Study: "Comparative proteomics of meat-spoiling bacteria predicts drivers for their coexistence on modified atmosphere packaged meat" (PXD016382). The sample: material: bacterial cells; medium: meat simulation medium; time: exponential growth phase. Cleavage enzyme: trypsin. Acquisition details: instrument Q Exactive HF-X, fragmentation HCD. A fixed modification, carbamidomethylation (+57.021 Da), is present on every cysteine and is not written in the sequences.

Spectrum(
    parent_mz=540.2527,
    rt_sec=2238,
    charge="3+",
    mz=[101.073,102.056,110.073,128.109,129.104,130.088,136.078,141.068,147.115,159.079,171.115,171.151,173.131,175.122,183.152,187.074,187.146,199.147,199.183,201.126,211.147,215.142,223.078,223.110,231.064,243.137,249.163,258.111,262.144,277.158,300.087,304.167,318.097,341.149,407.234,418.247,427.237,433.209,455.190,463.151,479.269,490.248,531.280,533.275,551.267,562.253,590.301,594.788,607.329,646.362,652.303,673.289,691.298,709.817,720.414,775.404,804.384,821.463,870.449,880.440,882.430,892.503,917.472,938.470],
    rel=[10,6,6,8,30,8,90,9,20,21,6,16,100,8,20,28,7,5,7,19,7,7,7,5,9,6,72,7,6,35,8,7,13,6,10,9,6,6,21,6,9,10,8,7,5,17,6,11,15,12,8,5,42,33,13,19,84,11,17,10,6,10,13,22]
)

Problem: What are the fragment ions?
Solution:
102.056: imm. E
129.104: y1-H2O
130.088: y1-NH3
136.078: imm. Y
147.115: y1
173.131: a2
201.126: b2
262.144: y2
300.087: internal DDS-H2O
318.097: internal DDS
418.247: y3
533.275: y4
551.267: y8^2
594.788: y9^2
646.362: y5
652.303: y10^2
709.817: y11^2
775.404: y6
938.470: y7

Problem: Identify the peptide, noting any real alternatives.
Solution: TVDDSYYELDRDK, firm, 99%

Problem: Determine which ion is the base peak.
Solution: The peak at m/z 173.131 is a2: the first 2 residues (TV), charge 1+, minus CO.

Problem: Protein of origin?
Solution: LCP family protein (RAK27_08945, A0AAW9K5X0, Carnobacterium maltaromaticum), residues 53 to 65.

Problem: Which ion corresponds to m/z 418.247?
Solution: Ion y3 is the peak at m/z 418.247: the last 3 residues (RDK), charge 1+.